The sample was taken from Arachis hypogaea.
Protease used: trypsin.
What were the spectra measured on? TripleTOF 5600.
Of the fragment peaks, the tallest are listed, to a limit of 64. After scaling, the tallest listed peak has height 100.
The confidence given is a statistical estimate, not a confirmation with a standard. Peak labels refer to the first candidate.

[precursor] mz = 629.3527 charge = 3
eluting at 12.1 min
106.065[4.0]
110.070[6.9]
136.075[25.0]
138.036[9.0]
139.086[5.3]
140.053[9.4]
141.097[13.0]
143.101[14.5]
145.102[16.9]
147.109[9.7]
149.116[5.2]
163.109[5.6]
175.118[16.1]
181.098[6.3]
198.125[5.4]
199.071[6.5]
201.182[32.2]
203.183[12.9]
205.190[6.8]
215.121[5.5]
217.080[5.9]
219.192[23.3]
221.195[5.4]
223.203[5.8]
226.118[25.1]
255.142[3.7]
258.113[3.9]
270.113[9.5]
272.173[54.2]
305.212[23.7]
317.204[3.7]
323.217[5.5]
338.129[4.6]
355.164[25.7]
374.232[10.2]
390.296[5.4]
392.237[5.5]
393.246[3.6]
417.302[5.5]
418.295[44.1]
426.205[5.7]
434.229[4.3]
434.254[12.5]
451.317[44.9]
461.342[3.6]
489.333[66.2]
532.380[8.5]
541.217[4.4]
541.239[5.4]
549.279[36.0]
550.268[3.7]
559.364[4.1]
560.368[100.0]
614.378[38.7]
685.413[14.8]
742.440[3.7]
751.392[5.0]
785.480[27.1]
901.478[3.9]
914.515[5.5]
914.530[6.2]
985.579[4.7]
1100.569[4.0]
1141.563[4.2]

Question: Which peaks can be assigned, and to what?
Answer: y1 at 451.317 | y2 at 614.378 | y3 at 685.413 | y5 at 901.478 | b1 at 418.295 | b2 at 489.333 | b3 at 560.368 | b5 at 785.480 | b6 at 914.530 | b8 at 1100.569 | a1 at 390.296 | a2 at 461.342 | a3 at 532.380 | internal-PQ-CO at 198.125 | internal-DT-H2O at 199.071 | internal-DT at 217.080 | internal-PQ at 226.118 | Imm-Y at 136.075 | tag ion at 305.212

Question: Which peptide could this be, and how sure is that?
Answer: [iTRAQ8plex]-IAAPQEADTAYK[iTRAQ8plex] (almost certain)